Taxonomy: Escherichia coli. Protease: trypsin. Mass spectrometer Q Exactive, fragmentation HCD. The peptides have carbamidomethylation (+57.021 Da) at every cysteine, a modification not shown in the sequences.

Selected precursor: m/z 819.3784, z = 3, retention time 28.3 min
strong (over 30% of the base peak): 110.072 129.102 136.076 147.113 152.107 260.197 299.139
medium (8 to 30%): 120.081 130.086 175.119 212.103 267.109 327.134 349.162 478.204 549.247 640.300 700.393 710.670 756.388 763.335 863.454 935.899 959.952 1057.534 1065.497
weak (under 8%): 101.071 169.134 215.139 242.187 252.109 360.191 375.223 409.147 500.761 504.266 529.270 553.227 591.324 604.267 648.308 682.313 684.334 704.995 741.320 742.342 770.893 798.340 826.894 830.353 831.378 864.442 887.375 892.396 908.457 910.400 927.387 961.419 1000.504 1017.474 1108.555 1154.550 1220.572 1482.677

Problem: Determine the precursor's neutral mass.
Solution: Computed: 2455.113 Da. Method: (m/z − 1.00728) × 3.

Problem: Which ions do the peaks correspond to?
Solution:
136.076 → Imm-Y
260.197 → y2
299.139 → a2
110.072 → Imm-H
147.113 → y1
129.102 → y1-18
130.086 → y1-17
120.081 → Imm-F
863.454 → y6
710.670 → y17(3+)
212.103 → int. PN
1057.534 → y8
959.952 → y15(2+)
700.393 → y5
349.162 → int. PNH
478.204 → int. PNHE
327.134 → b2
267.109 → int. HE
1065.497 → y17(2+)
500.761 → y7(2+)
648.308 → int. PNHEAV
684.334 → y10(2+)
826.894 → y13(2+)
252.109 → int. NH
1000.504 → y7
504.266 → y4
1482.677 → y11
242.187 → y2-18
529.270 → y8(2+)
360.191 → int. YK[+68.0262]
375.223 → y3

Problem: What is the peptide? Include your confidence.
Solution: YYPNHEAVDFYGHYK[+68.0262]EDIK
How sure: very strong, 99%